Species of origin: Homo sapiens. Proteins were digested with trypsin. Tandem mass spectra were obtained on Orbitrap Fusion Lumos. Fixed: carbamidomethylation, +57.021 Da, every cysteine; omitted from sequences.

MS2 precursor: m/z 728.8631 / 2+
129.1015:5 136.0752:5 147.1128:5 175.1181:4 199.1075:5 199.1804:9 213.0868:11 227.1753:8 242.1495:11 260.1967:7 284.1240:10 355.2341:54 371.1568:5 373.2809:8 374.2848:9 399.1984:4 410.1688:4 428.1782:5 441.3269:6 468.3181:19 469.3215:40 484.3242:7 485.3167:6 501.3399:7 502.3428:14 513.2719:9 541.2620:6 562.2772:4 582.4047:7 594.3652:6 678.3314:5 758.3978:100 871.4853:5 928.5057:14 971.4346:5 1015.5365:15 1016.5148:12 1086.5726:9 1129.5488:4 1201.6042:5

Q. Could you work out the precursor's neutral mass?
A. Applying (m/z − 1.00728) × 2 yields 1455.712 Da.

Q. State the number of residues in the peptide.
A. It has 14 residues.

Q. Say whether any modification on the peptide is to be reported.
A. Negative.

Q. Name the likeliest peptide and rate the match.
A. ASPDASGIPVINCR
Posterior probability: 99%

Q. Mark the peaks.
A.
m/z 175.1181: y1
m/z 284.1240: int PDA
m/z 371.1568: b4
m/z 428.1782: int PDASG
m/z 541.2620: int PDASGI
m/z 562.2772: y4
m/z 758.3978: y6
m/z 871.4853: y7
m/z 928.5057: y8
m/z 1015.5365: y9
m/z 1086.5726: y10
m/z 1201.6042: y11

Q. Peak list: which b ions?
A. b4.

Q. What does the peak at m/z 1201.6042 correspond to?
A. Peak at m/z 1201.6042, assigned y11: the last 11 residues (DASGIPVINCR), charge 1+.